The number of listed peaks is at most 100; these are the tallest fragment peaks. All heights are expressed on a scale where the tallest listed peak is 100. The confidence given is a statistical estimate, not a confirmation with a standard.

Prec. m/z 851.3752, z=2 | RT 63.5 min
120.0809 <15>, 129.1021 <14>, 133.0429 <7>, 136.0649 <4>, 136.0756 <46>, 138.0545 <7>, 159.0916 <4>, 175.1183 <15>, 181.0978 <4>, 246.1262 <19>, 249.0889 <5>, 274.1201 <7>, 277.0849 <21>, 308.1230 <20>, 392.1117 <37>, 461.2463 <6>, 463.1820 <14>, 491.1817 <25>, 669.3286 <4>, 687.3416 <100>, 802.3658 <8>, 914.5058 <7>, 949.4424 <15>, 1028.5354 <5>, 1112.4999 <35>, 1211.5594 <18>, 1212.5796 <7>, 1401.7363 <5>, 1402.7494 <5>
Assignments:
  120.0809 F immonium
  136.0756 Y immonium
  175.1183 y1
  249.0889 a2
  277.0849 b2
  392.1117 b3
  461.2463 y5
  463.1820 a4
  491.1817 b4
  669.3286 y7-18
  687.3416 y7
  802.3658 y8
  949.4424 y9
  1112.4999 y10
  1211.5594 y11
Top hit: M[+15.9949]EDVVYFDPEGTAGR
Reliability: confident, 99%
PTMs: oxidation on M1
Share of listed intensity explained: 76%
From protein: Uncharacterized protein (DPMN_120487, A0A9D4GJW0)
Position in protein: 37-51
Organism: Dreissena polymorpha
Precursor neutral mass: 1700.736 Da
Order not shown by the fragments: M1-E2, P9-E10, G11-G14

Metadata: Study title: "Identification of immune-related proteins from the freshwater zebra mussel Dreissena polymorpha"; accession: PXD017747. The sample analysed here came from Dreissena polymorpha. Protease for the digest: trypsin. Measurements were performed with Q Exactive HF as the instrument.